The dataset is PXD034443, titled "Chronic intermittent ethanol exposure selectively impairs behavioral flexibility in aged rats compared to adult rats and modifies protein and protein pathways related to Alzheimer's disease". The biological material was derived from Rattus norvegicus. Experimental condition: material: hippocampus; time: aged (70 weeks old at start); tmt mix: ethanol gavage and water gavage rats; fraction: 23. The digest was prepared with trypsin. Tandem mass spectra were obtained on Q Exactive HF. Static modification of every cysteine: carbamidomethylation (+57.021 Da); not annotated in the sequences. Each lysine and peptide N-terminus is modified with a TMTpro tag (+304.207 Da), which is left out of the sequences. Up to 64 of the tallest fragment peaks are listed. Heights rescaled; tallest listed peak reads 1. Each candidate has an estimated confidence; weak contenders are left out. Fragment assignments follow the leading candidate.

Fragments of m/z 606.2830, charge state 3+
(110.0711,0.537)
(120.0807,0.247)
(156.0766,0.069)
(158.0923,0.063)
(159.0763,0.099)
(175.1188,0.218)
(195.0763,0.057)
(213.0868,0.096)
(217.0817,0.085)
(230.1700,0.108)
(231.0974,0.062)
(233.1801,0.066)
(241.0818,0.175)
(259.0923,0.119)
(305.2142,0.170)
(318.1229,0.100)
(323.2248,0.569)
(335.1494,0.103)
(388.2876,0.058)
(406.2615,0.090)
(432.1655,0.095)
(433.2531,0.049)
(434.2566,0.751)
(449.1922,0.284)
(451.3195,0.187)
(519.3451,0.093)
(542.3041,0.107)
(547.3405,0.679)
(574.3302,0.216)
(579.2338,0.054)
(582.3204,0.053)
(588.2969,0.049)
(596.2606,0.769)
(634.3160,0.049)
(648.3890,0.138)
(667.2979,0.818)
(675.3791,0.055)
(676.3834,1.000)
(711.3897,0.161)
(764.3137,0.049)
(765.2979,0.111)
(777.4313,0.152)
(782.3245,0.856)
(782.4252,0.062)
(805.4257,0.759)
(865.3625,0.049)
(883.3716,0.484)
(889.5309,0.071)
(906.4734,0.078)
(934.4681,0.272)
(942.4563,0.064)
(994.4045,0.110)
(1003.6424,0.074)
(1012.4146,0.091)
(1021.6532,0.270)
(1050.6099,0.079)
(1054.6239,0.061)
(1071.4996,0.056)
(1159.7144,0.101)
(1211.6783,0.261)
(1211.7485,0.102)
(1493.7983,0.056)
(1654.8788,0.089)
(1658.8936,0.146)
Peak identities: {"y1": 175.1188, "y2": 335.1494, "y3": 449.1922, "y4": 596.2606, "y5": 667.2979, "y6": 782.3245, "y7": 883.3716, "y8": 1012.4146, "b1": 434.2566, "b2": 547.3405, "b3": 676.3834, "b4": 805.4257, "b5": 934.4681, "y1-NH3": 158.0923, "y2-NH3": 318.1229, "y3-NH3": 432.1655, "y4-NH3": 579.2338, "y6-NH3": 765.2979, "y7-H2O": 865.3625, "y8-H2O": 994.4045, "a1": 406.2615, "a2": 519.3451, "a3": 648.3890, "a4": 777.4313, "a5": 906.4734, "int(ET-H2O)": 213.0868, "int(TN[Deamidated])": 217.0817, "int(ET)": 231.0974, "int(EE-H2O)": 241.0818, "int(EE)": 259.0923, "Imm-F": 120.0807, "cleaved tag": 305.2142}
Best match: ELEEETN[Deamidated]AFNCR [secure]
Chemical formula: C69[13C]7H118N18[15N]2O29S
Error: +0.1 ppm
Matched intensity: 69%
Bonds covered: 11 of 11
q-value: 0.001
Protein: Septin-8 (Septin8, B0BNF1)
Measured neutral mass: 1815.827 Da
Residues the ladder does not order: none